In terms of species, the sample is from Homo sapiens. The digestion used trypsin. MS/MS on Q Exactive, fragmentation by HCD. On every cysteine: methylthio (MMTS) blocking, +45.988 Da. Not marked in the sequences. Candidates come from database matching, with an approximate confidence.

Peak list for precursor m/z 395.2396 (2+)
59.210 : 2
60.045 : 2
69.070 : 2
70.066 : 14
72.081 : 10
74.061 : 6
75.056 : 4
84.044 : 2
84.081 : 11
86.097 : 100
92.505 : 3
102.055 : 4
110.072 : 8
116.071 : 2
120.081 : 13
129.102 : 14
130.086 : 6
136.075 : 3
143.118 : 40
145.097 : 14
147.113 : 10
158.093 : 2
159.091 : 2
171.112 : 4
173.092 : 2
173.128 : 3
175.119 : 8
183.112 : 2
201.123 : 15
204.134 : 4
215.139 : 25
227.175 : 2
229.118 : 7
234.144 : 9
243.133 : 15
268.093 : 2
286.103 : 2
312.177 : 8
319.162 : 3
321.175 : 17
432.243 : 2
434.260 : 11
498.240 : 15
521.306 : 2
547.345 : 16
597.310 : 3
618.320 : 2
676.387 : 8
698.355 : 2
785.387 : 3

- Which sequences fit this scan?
  LEILSSK
Reliability: confident

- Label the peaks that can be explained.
  147.113 y1+ | 234.144 y2+ | 321.175 y3+ | 434.260 y4+ | 547.345 y5+ | 676.387 y6+ | 243.133 b2+ | 129.102 y1-H2O+ | 130.086 y1-NH3+ | 215.139 a2+ | 173.128 int. LS-CO | 183.112 int. LS-H2O | 201.123 int. LS | 227.175 int. IL | 60.045 imm. S | 84.044 imm. E-H2O | 84.081 imm. K-NH3 | 86.097 imm. L/I | 102.055 imm. E

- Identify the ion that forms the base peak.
  The ion imm. L/I accounts for m/z 86.097: the immonium ion of leucine or isoleucine.

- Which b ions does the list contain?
  b2.

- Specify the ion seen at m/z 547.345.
  m/z 547.345 is y5+: the last 5 residues (ILSSK), charge 1+.

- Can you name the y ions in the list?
  y1, y2, y3, y4, y5 and y6.